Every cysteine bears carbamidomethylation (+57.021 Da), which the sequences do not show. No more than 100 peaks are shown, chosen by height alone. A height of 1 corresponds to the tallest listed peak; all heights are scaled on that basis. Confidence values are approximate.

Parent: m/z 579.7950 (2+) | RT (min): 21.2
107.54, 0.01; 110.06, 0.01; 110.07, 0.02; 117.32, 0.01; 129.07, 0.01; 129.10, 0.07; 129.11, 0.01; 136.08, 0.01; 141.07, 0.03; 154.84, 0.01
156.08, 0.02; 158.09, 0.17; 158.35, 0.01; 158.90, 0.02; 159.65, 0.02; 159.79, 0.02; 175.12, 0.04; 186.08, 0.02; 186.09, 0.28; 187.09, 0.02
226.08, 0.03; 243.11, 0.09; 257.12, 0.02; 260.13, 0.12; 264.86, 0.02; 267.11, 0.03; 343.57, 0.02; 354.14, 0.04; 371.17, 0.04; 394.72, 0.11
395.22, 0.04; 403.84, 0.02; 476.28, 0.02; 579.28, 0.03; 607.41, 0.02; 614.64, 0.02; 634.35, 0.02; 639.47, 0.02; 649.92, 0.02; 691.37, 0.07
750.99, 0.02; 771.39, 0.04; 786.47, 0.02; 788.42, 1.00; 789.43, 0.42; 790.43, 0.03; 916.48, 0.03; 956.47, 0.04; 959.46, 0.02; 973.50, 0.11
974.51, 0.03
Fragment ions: 129.07 internal-AG | 158.09 a2 | 175.12 y1 | 186.09 b2 | 187.09 b2+i | 226.08 b3-17 | 243.11 b3 | 257.12 internal-AGQ | 354.14 b4-17 | 371.17 b4 | 394.72 y8^2 | 395.22 y8^2+i | 476.28 y4 | 634.35 y6 | 691.37 y7 | 771.39 y8-17 | 788.42 y8 | 789.43 y8+i | 790.43 y8+2i | 916.48 y9 | 956.47 y10-17 | 973.50 y10 | 974.51 y10+i
Matches: {"NAGQPGSASTIR": "99%"}
Elemental formula: C46H79N17O18; Precursor error: -3.0 ppm; Matched intensity: 80%; Cleavages seen: 7 of 11; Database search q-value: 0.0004; Precursor neutral mass: 1157.575 Da; Cleavage: one end was not made by the enzyme; Residues the ladder does not order: N1-A2, S7-A8, S9-I11

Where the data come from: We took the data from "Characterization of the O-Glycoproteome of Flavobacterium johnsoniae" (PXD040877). The sample was obtained from Flavobacterium johnsoniae UW101. Sample details: strain: UW101; extract: SDS-PAGE gel bands, trypsin digest. Cleaved with trypsin. These spectra were measured on Orbitrap Fusion Lumos.